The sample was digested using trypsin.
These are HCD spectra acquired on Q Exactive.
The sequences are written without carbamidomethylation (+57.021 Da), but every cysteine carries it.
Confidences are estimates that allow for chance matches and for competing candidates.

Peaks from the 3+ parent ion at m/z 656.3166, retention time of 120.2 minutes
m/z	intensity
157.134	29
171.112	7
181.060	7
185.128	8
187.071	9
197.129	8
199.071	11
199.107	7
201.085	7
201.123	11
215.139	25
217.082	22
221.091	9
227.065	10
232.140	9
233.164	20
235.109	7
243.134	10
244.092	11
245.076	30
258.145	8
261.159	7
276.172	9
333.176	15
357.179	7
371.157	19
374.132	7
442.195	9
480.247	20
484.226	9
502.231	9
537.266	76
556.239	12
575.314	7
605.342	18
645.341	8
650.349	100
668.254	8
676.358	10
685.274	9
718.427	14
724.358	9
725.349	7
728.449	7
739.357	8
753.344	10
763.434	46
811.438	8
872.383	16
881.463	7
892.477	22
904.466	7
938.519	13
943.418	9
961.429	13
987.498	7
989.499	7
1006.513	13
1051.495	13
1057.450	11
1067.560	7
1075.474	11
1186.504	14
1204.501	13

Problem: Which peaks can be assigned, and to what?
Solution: 650.35 (y6); 537.27 (y5); 763.43 (y7); 245.08 (b2); 215.14 (int EI-28); 217.08 (a2); 892.48 (y8); 480.25 (y4); 371.16 (int PGTD); 872.38 (b8-18); 333.18 (y3); 1186.50 (b11-18); 961.43 (b9); 1204.50 (b11); 1006.51 (y9); 556.24 (int PGTDAN); 244.09 (int NE); 1075.47 (b10); 1057.45 (b10-18); 227.07 (b2-18); 243.13 (int EI); 724.36 (y14^2); 276.17 (int FK); 187.07 (int DA); 502.23 (b4-18); 943.42 (b9-18); 442.20 (int PGTDA); 258.15 (y2-18); 171.11 (int LG); 989.50 (y9-17); 357.18 (int NEI); 374.13 (b3-18)

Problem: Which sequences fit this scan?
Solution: EDFKPGTDANEILGFGEK 99%

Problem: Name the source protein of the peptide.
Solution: Phenylalanine--tRNA ligase beta subunit (pheT, O67620), residues 138 to 155.